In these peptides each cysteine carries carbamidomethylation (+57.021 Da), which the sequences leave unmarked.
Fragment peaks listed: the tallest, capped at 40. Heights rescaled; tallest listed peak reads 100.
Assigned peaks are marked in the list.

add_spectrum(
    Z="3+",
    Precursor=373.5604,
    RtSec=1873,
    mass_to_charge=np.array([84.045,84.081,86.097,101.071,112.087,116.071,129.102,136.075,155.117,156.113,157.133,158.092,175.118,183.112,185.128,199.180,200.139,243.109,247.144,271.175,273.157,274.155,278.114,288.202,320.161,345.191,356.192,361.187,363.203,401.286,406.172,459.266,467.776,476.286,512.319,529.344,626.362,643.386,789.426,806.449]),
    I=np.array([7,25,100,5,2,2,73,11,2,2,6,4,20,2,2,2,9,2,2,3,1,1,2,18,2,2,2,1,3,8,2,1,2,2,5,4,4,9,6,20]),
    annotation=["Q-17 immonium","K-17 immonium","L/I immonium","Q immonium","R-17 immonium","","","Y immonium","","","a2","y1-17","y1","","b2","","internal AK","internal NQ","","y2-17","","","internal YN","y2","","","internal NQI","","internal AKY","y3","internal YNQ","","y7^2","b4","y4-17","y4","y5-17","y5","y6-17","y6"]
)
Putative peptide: LAKYNQILR 99%
PTMs: none | Monoisotopic mass: 1117.6608 Da | Mass error: -1.3 ppm | Intensity explained: 75% | Cleavages seen: 7 of 8 | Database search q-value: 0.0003 | Measured neutral mass: 1117.659 Da | Residues whose order the peaks leave open: L1-A2

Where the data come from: Sample origin: Mus musculus. Cell proteins acetone-precipitated, dissolved in urea, trypsin-digested, reduced with DTT, alkylated with IAA, C18 cleanup; C18 Hypersil Gold 90 min gradient; Q Exactive DDA top7, CID with ion-trap fragment spectra; spectral counting. The proteins were cleaved with trypsin. Instrument used: Q Exactive.